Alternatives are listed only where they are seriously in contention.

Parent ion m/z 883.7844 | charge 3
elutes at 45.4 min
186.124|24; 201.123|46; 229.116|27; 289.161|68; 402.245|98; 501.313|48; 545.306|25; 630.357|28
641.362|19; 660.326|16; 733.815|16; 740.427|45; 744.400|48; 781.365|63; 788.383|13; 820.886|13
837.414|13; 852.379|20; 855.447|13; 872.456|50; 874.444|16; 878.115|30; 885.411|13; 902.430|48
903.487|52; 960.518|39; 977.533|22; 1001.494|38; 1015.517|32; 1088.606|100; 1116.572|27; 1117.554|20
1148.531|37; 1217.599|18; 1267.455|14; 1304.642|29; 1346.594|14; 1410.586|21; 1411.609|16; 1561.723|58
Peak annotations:
y_5	545.306
y_6	660.326
y_7	788.383
y_8	902.430
y_9	1015.517
y_10	1116.572
y_11	1217.599
y_12	1304.642
y_14	1561.723
y_14^2+	781.365
b_5	641.362
b_6	740.427
b_7	903.487
b_8	960.518
b_9	1088.606
b_15^2+	874.444
b_19^2+	1117.554
y_8-NH3	885.411
prec-NH3^3+	878.115
GK internal	186.124
First choice: RLIEEVYGKPC[Carbamidomethyl]STTLNQDEAVAR (very high)
Mods: carbamidomethylation on C11
Formula: C112H185N33O39S
Theoretical neutral mass: 2648.3228 Da
Error: +3.2 ppm
Matched intensity: 51%
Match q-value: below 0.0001
Precursor neutral mass: 2648.331 Da
Residues the ladder does not order: R1-E5, P10-C11, A20-R23
Probable second peptide in the scan: DLEDM[Oxidation]M[Oxidation]EQNEVLNR, 2+, precursor 884.38. Ions: b_2 229.116, y_2 289.161, y_3 402.245, y_4 501.313, y_5 630.357, y_6 744.400, y_7 872.456, y_8 1001.494, y_9 1148.531, y_11 1410.586

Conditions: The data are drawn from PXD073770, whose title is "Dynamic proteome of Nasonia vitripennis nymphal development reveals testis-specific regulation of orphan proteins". The sample is from Nasonia vitripennis. Enzyme used for proteolysis: trypsin. The instrument was Q Exactive HF.